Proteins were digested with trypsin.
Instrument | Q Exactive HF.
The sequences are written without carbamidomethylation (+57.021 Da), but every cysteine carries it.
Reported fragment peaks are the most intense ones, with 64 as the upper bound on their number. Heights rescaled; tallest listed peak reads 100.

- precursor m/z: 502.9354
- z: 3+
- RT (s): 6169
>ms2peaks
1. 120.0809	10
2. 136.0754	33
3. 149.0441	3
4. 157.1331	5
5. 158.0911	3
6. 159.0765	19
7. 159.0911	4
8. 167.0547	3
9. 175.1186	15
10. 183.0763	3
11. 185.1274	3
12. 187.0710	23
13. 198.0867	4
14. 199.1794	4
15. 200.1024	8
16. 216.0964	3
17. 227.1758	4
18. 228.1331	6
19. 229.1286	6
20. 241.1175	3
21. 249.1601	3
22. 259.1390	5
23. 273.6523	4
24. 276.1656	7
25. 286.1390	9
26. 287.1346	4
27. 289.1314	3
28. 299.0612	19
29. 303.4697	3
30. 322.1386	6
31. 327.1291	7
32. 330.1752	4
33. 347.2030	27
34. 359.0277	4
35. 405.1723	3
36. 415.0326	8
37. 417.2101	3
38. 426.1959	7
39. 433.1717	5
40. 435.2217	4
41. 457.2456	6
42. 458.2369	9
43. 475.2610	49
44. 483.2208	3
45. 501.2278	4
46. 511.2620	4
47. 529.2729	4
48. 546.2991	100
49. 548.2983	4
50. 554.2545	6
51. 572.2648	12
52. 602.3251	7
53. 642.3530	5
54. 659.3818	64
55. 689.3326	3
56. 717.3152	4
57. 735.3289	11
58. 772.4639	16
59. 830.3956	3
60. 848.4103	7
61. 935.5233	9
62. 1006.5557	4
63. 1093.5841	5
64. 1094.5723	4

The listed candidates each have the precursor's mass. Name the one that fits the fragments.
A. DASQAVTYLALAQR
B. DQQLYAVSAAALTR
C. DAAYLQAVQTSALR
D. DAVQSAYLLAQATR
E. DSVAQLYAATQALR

D. How many b and y ions does each candidate match? 4 for A, 2 for B, 2 for C, 16 for D and 5 for E.

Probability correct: 99%
Marked peaks:
- 175.1186: y1
- 276.1656: y2
- 347.2030: y3
- 475.2610: y4
- 546.2991: y5
- 273.6523: y5 2+
- 659.3818: y6
- 772.4639: y7
- 935.5233: y8
- 1006.5557: y9
- 187.0710: b2
- 286.1390: b3
- 501.2278: b5
- 572.2648: b6
- 735.3289: b7
- 848.4103: b8
- 158.0911: y1-NH3
- 259.1390: y2-NH3
- 330.1752: y3-NH3
- 457.2456: y4-H2O
- 458.2369: y4-NH3
- 229.1286: y4-H2O 2+
- 529.2729: y5-NH3
- 642.3530: y6-NH3
- 602.3251: y11-H2O 2+
- 483.2208: b5-H2O
- 554.2545: b6-H2O
- 717.3152: b7-H2O
- 830.3956: b8-H2O
- 159.0765: a2
- 157.1331: internal LA-CO
- 185.1274: internal LA
- 198.0867: internal QS-H2O
- 199.1794: internal LL-CO
- 200.1024: internal AQ
- 216.0964: internal QS
- 227.1758: internal LL
- 228.1331: internal VQ
- 287.1346: internal QSA
- 322.1386: internal SAY
- 435.2217: internal SAYL
- 136.0754: Y immonium